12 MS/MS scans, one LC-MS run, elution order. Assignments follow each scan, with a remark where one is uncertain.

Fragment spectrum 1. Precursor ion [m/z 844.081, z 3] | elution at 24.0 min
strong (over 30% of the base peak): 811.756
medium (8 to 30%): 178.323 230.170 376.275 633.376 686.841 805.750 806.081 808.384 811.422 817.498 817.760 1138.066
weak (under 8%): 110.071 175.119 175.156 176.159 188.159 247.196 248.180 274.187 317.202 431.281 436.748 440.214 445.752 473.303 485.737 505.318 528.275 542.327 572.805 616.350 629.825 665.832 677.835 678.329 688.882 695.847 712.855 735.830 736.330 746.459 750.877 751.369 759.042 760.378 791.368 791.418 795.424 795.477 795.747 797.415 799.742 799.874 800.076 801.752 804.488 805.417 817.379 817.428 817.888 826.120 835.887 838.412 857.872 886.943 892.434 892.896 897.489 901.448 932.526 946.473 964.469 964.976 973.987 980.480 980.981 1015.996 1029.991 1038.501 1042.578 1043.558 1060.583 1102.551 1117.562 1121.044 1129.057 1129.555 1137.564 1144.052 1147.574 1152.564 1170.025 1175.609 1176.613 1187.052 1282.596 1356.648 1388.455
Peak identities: 376.28 is y1, 505.32 is y2, 633.38 is y3, 746.46 is y4, 817.50 is y5, 932.53 is y6, 1060.58 is y7, 1175.61 is y8, 317.20 is b1, 473.30 is b2, 485.74 is b6++, 735.83 is b11++, 892.90 is b14++, 616.35 is y3-NH3, 1042.58 is y7-H2O, 1043.56 is y7-NH3, 980.48 is y16-H3PO4++, 542.33 is b3-H3PO4, 436.75 is b6-H3PO4++, 686.84 is b11-H3PO4++, 750.88 is b12-H3PO4++, 808.38 is b13-H3PO4++, 964.47 is b16-H3PO4++, 811.42 is precursor-H3PO4+++, 838.41 is precursor-NH3+++, 230.17 is whole tag, 736.33 is b11++ isotope, 964.98 is b16-H3PO4++ isotope, 980.98 is y16-H3PO4++ isotope, 1176.61 is y8 isotope
Call: (+229.16)-SRS(+79.97)SSRAEANDQDAIQEK(+229.16)
Confidence in the match: weak
Also possible: (+229.16)-SRSS(+79.97)SRAEANDQDAIQEK(+229.16) - very weak; (+229.16)-SRSSS(+79.97)RAEANDQDAIQEK(+229.16) - very weak
Localization is not certain.
Neutral mass: 2529.221 Da

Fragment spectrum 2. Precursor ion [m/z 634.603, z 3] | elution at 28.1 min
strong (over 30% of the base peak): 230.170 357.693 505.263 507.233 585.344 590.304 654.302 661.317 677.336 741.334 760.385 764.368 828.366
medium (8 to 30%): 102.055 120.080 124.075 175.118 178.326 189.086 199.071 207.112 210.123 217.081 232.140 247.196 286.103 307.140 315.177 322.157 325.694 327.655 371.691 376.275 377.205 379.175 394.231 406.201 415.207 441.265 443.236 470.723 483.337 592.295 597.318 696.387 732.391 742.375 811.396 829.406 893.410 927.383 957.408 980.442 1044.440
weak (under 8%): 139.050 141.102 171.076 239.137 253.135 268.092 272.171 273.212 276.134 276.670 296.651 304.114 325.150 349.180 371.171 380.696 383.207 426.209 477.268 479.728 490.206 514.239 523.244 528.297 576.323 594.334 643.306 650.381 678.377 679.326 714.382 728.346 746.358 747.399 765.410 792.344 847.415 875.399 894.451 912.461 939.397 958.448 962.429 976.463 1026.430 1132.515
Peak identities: 175.12 is y1, 232.14 is y2, 379.18 is y3, 507.23 is y4, 654.30 is y5, 327.66 is y5++, 741.33 is y6, 371.17 is y6++, 828.37 is y7, 957.41 is y8, 1044.44 is y9, 377.21 is b1, 505.26 is b2, 592.30 is b3, 315.18 is y3-CH4SO, 443.24 is y4-CH4SO, 490.21 is y4-NH3, 590.30 is y5-CH4SO, 677.34 is y6-CH4SO, 764.37 is y7-CH4SO, 893.41 is y8-CH4SO, 939.40 is y8-H2O, 980.44 is y9-CH4SO, 1026.43 is y9-H2O, 441.27 is b2-CH4SO, 528.30 is b3-CH4SO, 661.32 is b4-H3PO4, 760.39 is b5-H3PO4, 847.42 is b6-H3PO4, 927.38 is b6-H2O, 976.46 is b7-H3PO4, 477.27 is a2, 286.10 is internal SES-H2O, 304.11 is internal SES, 102.06 is E immonium, 120.08 is F immonium, 230.17 is whole tag
Call: (+229.16)-M(+15.99)QSS(+79.97)VSESSFQM(+15.99)GR
Confidence in the match: very strong
Calculated monoisotopic mass: 1900.7899 Da | Matched intensity: 55% | Cleavages seen: 12 of 13 | Neutral mass: 1900.787 Da

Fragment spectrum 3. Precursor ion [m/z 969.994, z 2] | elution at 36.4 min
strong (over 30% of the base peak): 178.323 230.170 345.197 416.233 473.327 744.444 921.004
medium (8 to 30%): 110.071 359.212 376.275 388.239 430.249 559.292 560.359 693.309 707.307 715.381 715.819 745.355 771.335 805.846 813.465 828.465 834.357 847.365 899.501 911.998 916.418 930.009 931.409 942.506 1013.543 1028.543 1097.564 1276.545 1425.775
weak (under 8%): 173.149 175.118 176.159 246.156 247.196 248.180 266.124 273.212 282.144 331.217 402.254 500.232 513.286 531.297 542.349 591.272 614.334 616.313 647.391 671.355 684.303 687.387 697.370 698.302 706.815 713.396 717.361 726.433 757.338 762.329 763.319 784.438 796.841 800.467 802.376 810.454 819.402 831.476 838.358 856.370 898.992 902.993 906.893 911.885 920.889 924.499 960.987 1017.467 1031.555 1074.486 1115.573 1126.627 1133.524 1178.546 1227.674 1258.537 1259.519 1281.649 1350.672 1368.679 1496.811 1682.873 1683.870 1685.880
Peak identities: 376.28 is y1, 473.33 is y2, 560.36 is y3, 647.39 is y4, 744.44 is y5, 345.20 is b1, 416.23 is b2, 513.29 is b3, 614.33 is b4, 715.38 is b5, 828.47 is b6, 899.50 is b7, 1028.54 is b8, 542.35 is y3-H2O, 726.43 is y5-H2O, 813.47 is y6-H3PO4, 942.51 is y7-H3PO4, 1013.54 is y8-H3PO4, 1126.63 is y9-H3PO4, 1227.67 is y10-H3PO4, 1425.78 is y12-H3PO4, 713.40 is y12-H3PO4++, 1496.81 is y13-H3PO4, 697.37 is b5-H2O, 810.45 is b6-H2O, 1097.56 is b9-H3PO4, 1281.65 is b11-H3PO4, 1368.68 is b12-H3PO4, 388.24 is a2, 687.39 is a5, 800.47 is a6, 921.00 is precursor-H3PO4++, 960.99 is precursor-H2O++, 230.17 is whole tag
Call: (+229.16)-DAPTTLAES(+79.97)PSSPK(+229.16)
Confidence in the match: very strong
Calculated monoisotopic mass: 1937.9753 Da | Matched intensity: 55% | Cleavages seen: 13 of 13 | Neutral mass: 1937.973 Da

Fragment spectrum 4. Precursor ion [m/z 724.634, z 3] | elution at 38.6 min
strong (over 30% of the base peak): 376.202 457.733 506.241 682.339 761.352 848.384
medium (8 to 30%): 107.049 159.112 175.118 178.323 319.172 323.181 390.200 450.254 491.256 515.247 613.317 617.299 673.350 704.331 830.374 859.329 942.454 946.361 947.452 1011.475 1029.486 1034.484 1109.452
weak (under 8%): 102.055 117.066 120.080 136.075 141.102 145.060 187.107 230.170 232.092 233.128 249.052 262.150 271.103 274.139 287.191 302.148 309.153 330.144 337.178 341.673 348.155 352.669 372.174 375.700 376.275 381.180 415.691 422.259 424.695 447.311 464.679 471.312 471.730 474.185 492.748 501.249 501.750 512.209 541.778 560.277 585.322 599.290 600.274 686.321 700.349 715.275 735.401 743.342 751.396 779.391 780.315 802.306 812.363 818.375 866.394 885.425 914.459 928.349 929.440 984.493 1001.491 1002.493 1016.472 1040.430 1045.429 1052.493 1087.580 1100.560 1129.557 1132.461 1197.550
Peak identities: 175.12 is y1, 262.15 is y2, 319.17 is y3, 491.26 is y5, 715.28 is y7, 802.31 is y8, 859.33 is y9, 946.36 is y10, 1045.43 is y11, 1132.46 is y12, 287.19 is b1, 450.25 is b2, 613.32 is b3, 780.32 is b4, 1040.43 is b6, 302.15 is y3-NH3, 560.28 is y6-H3PO4, 617.30 is y7-H3PO4, 309.15 is y7-H3PO4++, 704.33 is y8-H3PO4, 352.67 is y8-H3PO4++, 761.35 is y9-H3PO4, 381.18 is y9-H3PO4++, 848.38 is y10-H3PO4, 928.35 is y10-H2O, 424.70 is y10-H3PO4++, 464.68 is y10-H2O++, 947.45 is y11-H3PO4, 1034.48 is y12-H3PO4, 1197.55 is y13-H3PO4, 682.34 is b4-H3PO4, 779.39 is b5-H3PO4, 942.45 is b6-H3PO4, 1029.49 is b7-H3PO4, 1109.45 is b7-H2O, 422.26 is a2, 585.32 is a3, 117.07 is internal SG-CO, 145.06 is internal SG, 159.11 is internal SV-CO, 187.11 is internal SV, 232.09 is internal SGS, 274.14 is internal SVS, 330.14 is internal PYS-H2O, 348.16 is internal PYS, 136.08 is Y immonium, 230.17 is whole tag
Call: (+229.16)-GYYS(+79.97)PYSVSGSGS(+79.97)TAGSR
Confidence in the match: very strong
Calculated monoisotopic mass: 2170.8813 Da | Matched intensity: 52% | Cleavages seen: 14 of 17 | Neutral mass: 2170.880 Da

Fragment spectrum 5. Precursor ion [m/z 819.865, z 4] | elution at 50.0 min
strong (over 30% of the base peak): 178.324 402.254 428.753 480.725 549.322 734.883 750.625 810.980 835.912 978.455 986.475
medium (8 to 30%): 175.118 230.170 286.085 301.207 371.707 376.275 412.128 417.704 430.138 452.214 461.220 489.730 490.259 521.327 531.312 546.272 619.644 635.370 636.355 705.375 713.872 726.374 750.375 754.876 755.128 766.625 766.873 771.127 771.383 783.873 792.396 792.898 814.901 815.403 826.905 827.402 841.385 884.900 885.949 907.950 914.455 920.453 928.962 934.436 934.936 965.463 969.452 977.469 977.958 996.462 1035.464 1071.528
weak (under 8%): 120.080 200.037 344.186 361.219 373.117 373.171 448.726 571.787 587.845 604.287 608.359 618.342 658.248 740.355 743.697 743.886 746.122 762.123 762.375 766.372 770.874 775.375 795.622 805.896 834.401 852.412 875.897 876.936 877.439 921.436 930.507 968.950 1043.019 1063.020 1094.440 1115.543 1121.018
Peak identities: 175.12 is y1, 361.22 is y3, 490.26 is y4, 428.75 is y7++, 740.36 is y13++, 783.87 is y14++, 841.39 is y15++, 884.90 is y16++, 934.44 is y17++, 977.96 is y18++, 1035.46 is y19++, 301.21 is b1, 402.25 is b2, 549.32 is b3, 636.36 is b4, 1094.44 is b8, 734.88 is y14-H3PO4++, 792.40 is y15-H3PO4++, 835.91 is y16-H3PO4++, 875.90 is y16-H2O++, 928.96 is y18-H3PO4++, 968.95 is y18-H2O++, 986.48 is y19-H3PO4++, 1043.02 is y20-H3PO4++, 1071.53 is y21-H3PO4++, 531.31 is b3-H2O, 618.34 is b4-H2O, 705.38 is b5-H3PO4, 852.41 is b6-H3PO4, 996.46 is b8-H3PO4, 521.33 is a3, 608.36 is a4, 373.17 is internal SGLD, 120.08 is F immonium, 230.17 is whole tag, 792.90 is y15-H3PO4++ isotope, 934.94 is y17++ isotope, 969.45 is y18-H2O++ isotope, 978.46 is y18++ isotope
Call: (+229.16)-ATFSS(+79.97)M(+15.99)SGLDSVSDSGEGRGS(+79.97)PLREVSR
Confidence in the match: weak
Also possible: (+229.16)-ATFSSM(+15.99)S(+79.97)GLDSVSDSGEGRGS(+79.97)PLREVSR - weak
Localization is not certain.
Neutral mass: 3275.431 Da

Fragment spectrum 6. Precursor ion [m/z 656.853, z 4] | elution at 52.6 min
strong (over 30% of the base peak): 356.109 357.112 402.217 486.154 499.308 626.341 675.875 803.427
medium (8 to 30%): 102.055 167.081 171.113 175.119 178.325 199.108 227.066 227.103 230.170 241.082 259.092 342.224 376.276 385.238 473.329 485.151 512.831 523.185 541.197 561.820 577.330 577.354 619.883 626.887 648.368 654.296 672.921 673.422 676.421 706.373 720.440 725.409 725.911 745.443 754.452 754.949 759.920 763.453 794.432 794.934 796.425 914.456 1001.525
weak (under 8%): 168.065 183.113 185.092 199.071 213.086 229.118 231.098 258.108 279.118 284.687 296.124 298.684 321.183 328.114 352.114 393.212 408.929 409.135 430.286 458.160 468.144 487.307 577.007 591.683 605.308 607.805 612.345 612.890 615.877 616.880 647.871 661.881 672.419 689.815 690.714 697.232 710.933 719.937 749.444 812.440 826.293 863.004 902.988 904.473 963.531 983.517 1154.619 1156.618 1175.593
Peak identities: 175.12 is y1, 577.33 is y5, 706.37 is y6, 803.43 is y7, 402.22 is y7++, 904.47 is y8, 1001.53 is y9, 1175.59 is y11, 430.29 is b2, 561.82 is b6++, 626.34 is b7++, 675.88 is b8++, 725.41 is b9++, 812.44 is b11++, 393.21 is y7-H2O++, 983.52 is y9-H2O, 499.31 is b3-H3PO4, 512.83 is b6-H3PO4++, 577.35 is b7-H3PO4++, 626.89 is b8-H3PO4++, 676.42 is b9-H3PO4++, 719.94 is b10-H3PO4++, 759.92 is b10-H2O++, 763.45 is b11-H3PO4++, 102.06 is E immonium, 230.17 is whole tag, 720.44 is b10-H3PO4++ isotope, 725.91 is b9++ isotope
Call: (+229.16)-SLS(+79.97)PAK(+229.16)EVVSSPTPESTTLR
Confidence in the match: strong
Calculated monoisotopic mass: 2623.3876 Da | Matched intensity: 42% | Cleavages seen: 11 of 19 | Neutral mass: 2623.383 Da

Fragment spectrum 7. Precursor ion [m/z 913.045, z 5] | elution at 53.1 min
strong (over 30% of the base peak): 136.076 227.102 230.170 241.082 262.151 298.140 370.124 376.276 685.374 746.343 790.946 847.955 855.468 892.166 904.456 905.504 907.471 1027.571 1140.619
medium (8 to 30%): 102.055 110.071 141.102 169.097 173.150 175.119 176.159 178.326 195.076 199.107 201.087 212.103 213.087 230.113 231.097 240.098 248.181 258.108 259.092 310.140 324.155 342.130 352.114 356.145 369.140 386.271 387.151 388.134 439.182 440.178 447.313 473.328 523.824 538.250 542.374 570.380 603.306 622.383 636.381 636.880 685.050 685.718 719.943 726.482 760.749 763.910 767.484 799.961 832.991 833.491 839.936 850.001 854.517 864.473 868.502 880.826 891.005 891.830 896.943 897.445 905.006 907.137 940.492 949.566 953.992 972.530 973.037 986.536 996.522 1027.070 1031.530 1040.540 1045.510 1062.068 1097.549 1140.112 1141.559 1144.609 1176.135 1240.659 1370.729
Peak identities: 175.12 is y1, 262.15 is y2, 746.34 is y7, 896.94 is y15++, 1045.51 is y18++, 386.27 is b1, 767.48 is b5, 1031.53 is b7, 1144.61 is b8, 685.37 is b11++, 839.94 is b14++, 904.46 is b15++, 603.31 is b15+++, 953.99 is b16++, 763.91 is y13-H3PO4++, 847.96 is y15-H3PO4++, 996.52 is y18-H3PO4++, 1097.55 is y20-H3PO4++, 523.82 is b8-H3PO4++, 636.38 is b11-H3PO4++, 790.95 is b14-H3PO4++, 855.47 is b15-H3PO4++, 905.01 is b16-H3PO4++, 986.54 is b17-H3PO4++, 298.14 is internal PAE, 310.14 is internal PPD, 342.13 is internal PDE, 387.15 is internal SDSP, 439.18 is internal PPDE, 538.25 is internal PPDEV, 102.06 is E immonium, 136.08 is Y immonium, 230.17 is whole tag, 636.88 is b11-H3PO4++ isotope, 897.45 is y15++ isotope, 905.50 is b16-H3PO4++ isotope
Call: (+229.16)-RGPARPS(+79.97)LPGAPPDEVYLSDSPAEPAPVK(+229.16)TGS(+79.97)PSQGDSR
Confidence in the match: moderate
Also possible: (+229.16)-RGPARPS(+79.97)LPGAPPDEVYLSDSPAEPAPVK(+229.16)T(+79.97)GSPSQGDSR - very weak
Localization is not certain.
Neutral mass: 4560.189 Da

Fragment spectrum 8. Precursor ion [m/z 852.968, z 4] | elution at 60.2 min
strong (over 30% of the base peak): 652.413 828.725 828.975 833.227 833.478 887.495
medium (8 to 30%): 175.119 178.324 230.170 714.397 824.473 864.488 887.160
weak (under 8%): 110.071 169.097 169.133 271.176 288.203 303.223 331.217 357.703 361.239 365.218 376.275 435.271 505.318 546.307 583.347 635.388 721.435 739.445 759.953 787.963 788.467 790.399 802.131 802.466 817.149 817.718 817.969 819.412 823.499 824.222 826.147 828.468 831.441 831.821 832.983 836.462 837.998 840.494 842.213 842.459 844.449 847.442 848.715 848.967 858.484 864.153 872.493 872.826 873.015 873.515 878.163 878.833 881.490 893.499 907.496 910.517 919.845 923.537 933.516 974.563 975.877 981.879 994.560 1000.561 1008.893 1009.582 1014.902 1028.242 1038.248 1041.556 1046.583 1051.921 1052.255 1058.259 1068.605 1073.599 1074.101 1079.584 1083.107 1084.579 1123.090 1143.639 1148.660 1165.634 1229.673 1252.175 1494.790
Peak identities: 175.12 is y1, 288.20 is y2, 652.41 is y6, 819.41 is y7, 331.22 is b1, 546.31 is b4, 714.40 is b6, 910.52 is b8, 1009.58 is b9, 583.35 is b10++, 787.96 is b15++, 873.02 is b17++, 923.54 is b18++, 802.13 is b23+++, 864.15 is b25+++, 271.18 is y2-NH3, 635.39 is y6-NH3, 721.44 is y7-H3PO4, 836.46 is y8-H3PO4, 907.50 is y9-H3PO4, 1073.60 is y22-H3PO4++, 1148.66 is b10-NH3, 303.22 is a1, 828.47 is precursor-H3PO4++++, 848.72 is precursor-NH3++++, 365.22 is internal PAPV, 230.17 is whole tag, 788.47 is b15++ isotope, 802.47 is b23+++ isotope, 848.97 is precursor-NH3++++ isotope, 1074.10 is y22-H3PO4++ isotope
Call: (+229.16)-TTGGPAPVVRPAIAGVATTTSLRADS(+79.97)PPAVIR
Confidence in the match: strong
Calculated monoisotopic mass: 3407.8493 Da | Matched intensity: 25% | Cleavages seen: 14 of 31 | Neutral mass: 3407.843 Da

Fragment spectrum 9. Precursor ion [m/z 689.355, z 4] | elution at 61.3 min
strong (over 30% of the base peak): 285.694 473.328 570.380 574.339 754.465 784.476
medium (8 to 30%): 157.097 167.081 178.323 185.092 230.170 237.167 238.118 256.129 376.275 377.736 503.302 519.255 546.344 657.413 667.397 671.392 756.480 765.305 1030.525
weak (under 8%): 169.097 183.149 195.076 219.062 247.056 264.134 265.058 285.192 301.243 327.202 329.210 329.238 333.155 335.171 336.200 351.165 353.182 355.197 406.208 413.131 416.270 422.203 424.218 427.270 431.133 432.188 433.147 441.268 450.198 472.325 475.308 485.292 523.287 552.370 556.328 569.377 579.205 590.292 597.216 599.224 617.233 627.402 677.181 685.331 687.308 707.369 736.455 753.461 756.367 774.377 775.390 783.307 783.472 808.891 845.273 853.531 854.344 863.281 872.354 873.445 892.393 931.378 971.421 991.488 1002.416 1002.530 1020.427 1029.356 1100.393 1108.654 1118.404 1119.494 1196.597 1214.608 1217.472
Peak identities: 376.28 is y1, 473.33 is y2, 237.17 is y2++, 570.38 is y3, 285.69 is y3++, 657.41 is y4, 329.21 is y4++, 754.47 is y5, 377.74 is y5++, 853.53 is y6, 427.27 is y6++, 1108.65 is y9, 329.24 is b1, 416.27 is b2, 503.30 is b3, 574.34 is b4, 671.39 is b5, 784.48 is b6, 1030.53 is b8, 1214.61 is b10, 552.37 is y3-H2O, 736.46 is y5-H2O, 485.29 is b3-H2O, 556.33 is b4-H2O, 1196.60 is b10-H2O, 301.24 is a1, 475.31 is a3, 546.34 is a4, 756.48 is a6, 1002.53 is a8, 157.10 is internal PS-CO, 167.08 is internal PS-H2O, 169.10 is internal AP, 185.09 is internal PS, 219.06 is internal PC(+45.99)-CO, 238.12 is internal SAP-H2O, 247.06 is internal PC(+45.99), 256.13 is internal SAP, 265.06 is internal PS(+79.97), 353.18 is internal PAPS, 355.20 is internal PSAV, 424.22 is internal PAPSA, 433.15 is internal PS(+79.97)PA, 523.29 is internal PAPSAV, 617.23 is internal PSPS(+79.97)PA, 230.17 is whole tag
Call: (+229.16)-VSSAPIPC(+45.99)PSPS(+79.97)PAPSAVPSPPK(+229.16)
Confidence in the match: strong
Also possible: (+229.16)-VSSAPIPC(+45.99)PS(+79.97)PSPAPSAVPSPPK(+229.16) - very weak
Localization is not certain.
Calculated monoisotopic mass: 2753.3939 Da | Matched intensity: 81% | Cleavages seen: 15 of 22 | Neutral mass: 2753.391 Da

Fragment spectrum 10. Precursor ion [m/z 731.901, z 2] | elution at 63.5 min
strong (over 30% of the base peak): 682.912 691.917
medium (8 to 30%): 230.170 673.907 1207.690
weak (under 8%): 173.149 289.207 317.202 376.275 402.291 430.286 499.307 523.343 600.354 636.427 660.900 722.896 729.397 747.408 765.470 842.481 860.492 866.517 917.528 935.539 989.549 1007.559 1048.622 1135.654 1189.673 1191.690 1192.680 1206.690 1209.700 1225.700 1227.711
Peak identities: 376.28 is y1, 523.34 is y2, 636.43 is y3, 765.47 is y4, 866.52 is y5, 317.20 is b1, 430.29 is b2, 935.54 is y6-H3PO4, 1048.62 is y7-H3PO4, 499.31 is b3-H3PO4, 600.35 is b4-H3PO4, 729.40 is b5-H3PO4, 842.48 is b6-H3PO4, 989.55 is b7-H3PO4, 289.21 is a1, 402.29 is a2, 682.91 is precursor-H3PO4++, 722.90 is precursor-H2O++, 230.17 is whole tag
Call: (+229.16)-SLS(+79.97)TELFK(+229.16)
Confidence in the match: weak
Also possible: (+229.16)-SLS(+79.97)TEIFK(+229.16) - weak
Leucine and isoleucine cannot be told apart here.
Neutral mass: 1461.787 Da

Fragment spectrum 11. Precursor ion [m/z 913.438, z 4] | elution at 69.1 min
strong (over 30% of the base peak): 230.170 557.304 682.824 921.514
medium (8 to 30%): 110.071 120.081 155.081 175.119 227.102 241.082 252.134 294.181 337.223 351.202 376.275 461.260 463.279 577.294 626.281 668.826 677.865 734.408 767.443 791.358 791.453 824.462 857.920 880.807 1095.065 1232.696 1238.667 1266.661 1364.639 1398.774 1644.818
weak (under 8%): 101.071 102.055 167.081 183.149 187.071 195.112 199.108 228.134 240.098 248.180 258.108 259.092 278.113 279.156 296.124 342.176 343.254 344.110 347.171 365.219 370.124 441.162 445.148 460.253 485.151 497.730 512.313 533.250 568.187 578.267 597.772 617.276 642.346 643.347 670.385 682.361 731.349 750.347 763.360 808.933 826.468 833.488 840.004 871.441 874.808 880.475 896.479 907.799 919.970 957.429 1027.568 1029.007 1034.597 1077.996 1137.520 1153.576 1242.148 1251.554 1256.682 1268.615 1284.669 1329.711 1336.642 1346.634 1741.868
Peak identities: 175.12 is y1, 460.25 is y4, 557.30 is y5, 279.16 is y5++, 670.39 is y6, 767.44 is y7, 824.46 is y8, 921.51 is y9, 461.26 is y9++, 1034.60 is y10, 1232.70 is y12, 497.73 is b7++, 533.25 is b8++, 597.77 is b9++, 1251.55 is b10, 626.28 is b10++, 1364.64 is b11, 682.82 is b11++, 731.35 is b12++, 857.92 is b15++, 1078.00 is b19++, 342.18 is y3-NH3, 1398.77 is y14-H3PO4, 1644.82 is y16-H3PO4, 1741.87 is y17-H3PO4, 871.44 is y17-H3PO4++, 919.97 is y18-H3PO4++, 1095.07 is y22-H3PO4++, 512.31 is b3-H2O, 750.35 is b5-H2O, 896.48 is b7-H3PO4, 1153.58 is b10-H3PO4, 577.29 is b10-H3PO4++, 617.28 is b10-H2O++, 1266.66 is b11-H3PO4, 1346.63 is b11-H2O, 682.36 is b12-H3PO4++, 808.93 is b15-H3PO4++, 1029.01 is b19-H3PO4++, 1336.64 is a11, 155.08 is internal GP, 187.07 is internal EG, 195.11 is internal PP, 199.11 is internal PT, 227.10 is internal PE, 240.10 is internal AEG-H2O, 252.13 is internal GPP, 258.11 is internal AEG, 294.18 is internal PPV, 344.11 is internal PPC(+45.99), 351.20 is internal PPVG, 365.22 is internal GLPP, 441.16 is internal PPPC(+45.99), 102.06 is E immonium, 230.17 is whole tag
Call: (+229.16)-RGSGT(+79.97)PEAEGLPPVGPPPC(+45.99)PS(+79.97)PTLPGPLPTPSR
Confidence in the match: weak
Also possible: (+229.16)-RGS(+79.97)GTPEAEGLPPVGPPPC(+45.99)PS(+79.97)PTLPGPLPTPSR - weak
Localization is not certain.
Neutral mass: 3649.723 Da

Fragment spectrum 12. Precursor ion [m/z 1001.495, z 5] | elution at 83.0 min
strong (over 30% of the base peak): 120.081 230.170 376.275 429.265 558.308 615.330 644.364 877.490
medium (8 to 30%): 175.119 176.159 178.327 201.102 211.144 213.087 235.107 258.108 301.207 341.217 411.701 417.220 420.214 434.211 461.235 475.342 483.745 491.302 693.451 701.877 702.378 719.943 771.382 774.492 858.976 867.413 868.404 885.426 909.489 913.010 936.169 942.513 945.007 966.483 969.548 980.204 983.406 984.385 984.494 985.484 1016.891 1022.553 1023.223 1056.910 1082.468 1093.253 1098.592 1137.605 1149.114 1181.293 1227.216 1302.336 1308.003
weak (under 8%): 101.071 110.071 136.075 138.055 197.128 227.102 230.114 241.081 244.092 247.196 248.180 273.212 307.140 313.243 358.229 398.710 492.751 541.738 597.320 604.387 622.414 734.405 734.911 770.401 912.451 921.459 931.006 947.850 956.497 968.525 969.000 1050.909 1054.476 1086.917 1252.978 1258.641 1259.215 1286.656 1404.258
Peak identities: 376.28 is y1, 491.30 is y2, 604.39 is y3, 774.49 is y5, 644.36 is y9++, 701.88 is y10++, 1022.55 is y22+++, 1308.00 is y29+++, 301.21 is b1, 358.23 is b2, 429.27 is b3, 558.31 is b4, 615.33 is b5, 983.41 is b8, 1082.47 is b9, 1404.26 is y20-NH3++, 597.32 is b5-H2O, 771.38 is b7-H3PO4, 885.43 is b8-H3PO4, 984.49 is b9-H3PO4, 273.21 is a1, 1054.48 is a9, 258.11 is internal GAE, 101.07 is Q immonium, 120.08 is F immonium, 230.17 is whole tag, 702.38 is y10++ isotope
Call: (+229.16)-AGAEGSS(+79.97)NVFSMFDQTQIQEFK(+229.16)EAFTVIDQNRDGIIDK(+229.16)
Confidence in the match: weak
Also possible: (+229.16)-AGAEGS(+79.97)SNVFSMFDQTQIQEFK(+229.16)EAFTVIDQNRDGIIDK(+229.16) - weak
Localization is not certain.
Neutral mass: 5002.439 Da

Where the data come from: Derived from Mus musculus. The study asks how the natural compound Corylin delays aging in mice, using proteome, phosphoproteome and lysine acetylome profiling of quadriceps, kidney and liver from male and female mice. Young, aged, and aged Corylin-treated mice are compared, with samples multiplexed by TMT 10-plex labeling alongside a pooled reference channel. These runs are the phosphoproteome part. Recorded for this sample: strain: C57BL/6J; material: quadriceps muscle; extract: TiO2 phosphopeptide enrichment (acetyl-lysine flow-through); sex: female; mixed groups: young, aged, aged + Corylin, pooled reference. Digestion of the proteins employed trypsin. Data acquired on Orbitrap Fusion Lumos.